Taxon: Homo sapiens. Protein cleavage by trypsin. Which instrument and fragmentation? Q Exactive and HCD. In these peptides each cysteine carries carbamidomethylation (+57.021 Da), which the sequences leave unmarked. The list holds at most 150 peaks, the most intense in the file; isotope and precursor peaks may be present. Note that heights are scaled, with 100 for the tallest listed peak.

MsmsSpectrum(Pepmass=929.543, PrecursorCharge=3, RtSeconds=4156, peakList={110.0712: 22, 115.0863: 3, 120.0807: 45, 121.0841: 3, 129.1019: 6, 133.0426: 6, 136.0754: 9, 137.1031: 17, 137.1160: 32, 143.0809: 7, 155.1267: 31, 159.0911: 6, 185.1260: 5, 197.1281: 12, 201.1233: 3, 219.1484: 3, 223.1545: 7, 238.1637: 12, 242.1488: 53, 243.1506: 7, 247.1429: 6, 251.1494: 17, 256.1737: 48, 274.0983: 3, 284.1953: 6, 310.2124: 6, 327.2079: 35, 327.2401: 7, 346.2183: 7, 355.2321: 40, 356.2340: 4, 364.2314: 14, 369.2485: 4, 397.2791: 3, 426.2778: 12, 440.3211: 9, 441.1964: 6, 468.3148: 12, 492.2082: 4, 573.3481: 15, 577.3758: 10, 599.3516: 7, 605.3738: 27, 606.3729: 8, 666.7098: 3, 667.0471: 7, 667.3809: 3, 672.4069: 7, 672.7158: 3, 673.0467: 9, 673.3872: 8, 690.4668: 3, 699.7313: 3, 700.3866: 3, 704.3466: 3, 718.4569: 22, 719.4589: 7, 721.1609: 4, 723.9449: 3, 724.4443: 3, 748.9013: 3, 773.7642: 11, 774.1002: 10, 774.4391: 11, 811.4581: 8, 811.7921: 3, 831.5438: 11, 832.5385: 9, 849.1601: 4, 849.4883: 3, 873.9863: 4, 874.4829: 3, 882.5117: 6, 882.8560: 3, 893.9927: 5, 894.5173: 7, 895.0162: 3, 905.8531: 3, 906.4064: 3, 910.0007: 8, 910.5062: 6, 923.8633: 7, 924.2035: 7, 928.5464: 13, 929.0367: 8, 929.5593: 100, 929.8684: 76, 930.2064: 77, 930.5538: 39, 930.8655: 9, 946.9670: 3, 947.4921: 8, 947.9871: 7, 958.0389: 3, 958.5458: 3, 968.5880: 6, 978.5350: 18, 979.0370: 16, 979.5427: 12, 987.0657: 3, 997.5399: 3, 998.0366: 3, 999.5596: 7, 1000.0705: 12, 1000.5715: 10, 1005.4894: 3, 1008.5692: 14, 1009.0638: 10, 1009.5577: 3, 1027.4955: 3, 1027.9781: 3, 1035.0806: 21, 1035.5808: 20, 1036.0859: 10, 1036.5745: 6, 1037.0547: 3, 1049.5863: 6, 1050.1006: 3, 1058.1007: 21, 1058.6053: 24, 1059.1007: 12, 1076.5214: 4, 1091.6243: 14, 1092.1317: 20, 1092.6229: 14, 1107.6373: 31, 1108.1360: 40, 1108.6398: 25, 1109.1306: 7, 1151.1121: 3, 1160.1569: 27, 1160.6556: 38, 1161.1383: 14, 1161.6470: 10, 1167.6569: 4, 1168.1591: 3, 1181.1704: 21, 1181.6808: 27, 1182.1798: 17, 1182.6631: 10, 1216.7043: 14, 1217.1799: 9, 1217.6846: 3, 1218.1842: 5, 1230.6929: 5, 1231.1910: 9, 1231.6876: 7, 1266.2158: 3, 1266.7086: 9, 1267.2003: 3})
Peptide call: AAVLLHLLHNVVR(+10)PQDQTVVFVATK(+8) (near certain, 99%)
Mods: a heavy SILAC label on R13 and a heavy SILAC label on K25
Theoretical neutral mass: 2785.6086 Da
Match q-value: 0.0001
Organism: Homo sapiens
Observed mass: 2785.607 Da
Peak labels:
110.07: H immonium
115.09: a2
120.08: F immonium
121.08: F immonium M+1
137.12: y1-H2O
143.08: b2
155.13: y1
201.12: internal TV
219.15: internal VF-CO
223.15: internal LH-CO
238.16: y2-H2O
242.15: b3
243.15: b3 M+1
247.14: internal VF
251.15: internal LH
256.17: y2
284.20: internal AVL
327.21: y3
327.24: a4
355.23: b4
356.23: b4 M+1
364.23: internal LLH
397.28: internal AVLL
426.28: y4
440.32: a5
468.31: b5
573.35: y5
577.38: a6
605.37: b6
606.37: b6 M+1
672.41: y6
690.47: a7
718.46: b7
719.46: b7 M+1
723.94: b13^2
724.44: b13^2 M+1
831.54: b8
849.16: y22^3
849.49: y22^3 M+1
910.00: y16^2
910.51: y16^2 M+1
923.86: parent-NH3^3
924.20: parent-NH3^3 M+1
958.04: b17^2
958.55: b17^2 M+1
968.59: b9
978.54: y17^2
979.04: y17^2 M+1
979.54: y17^2 M+2
999.56: b18-H2O^2
1008.57: b18^2
1009.06: b18^2 M+1
1009.56: b18^2 M+2
1035.08: y18^2
1035.58: y18^2 M+1
1036.09: y18^2 M+2
1049.59: b19-NH3^2
1058.10: b19^2
1058.61: b19^2 M+1
1059.10: b19^2 M+2
1091.62: y19^2
1092.13: y19^2 M+1
1107.64: b20^2
1108.14: b20^2 M+1
1108.64: b20^2 M+2
1160.16: y20^2
1160.66: y20^2 M+1
1181.17: b21^2
1181.68: b21^2 M+1
1182.18: b21^2 M+2
1216.70: y21^2
1230.69: b22^2
1231.19: b22^2 M+1
1231.69: b22^2 M+2
1266.22: b23^2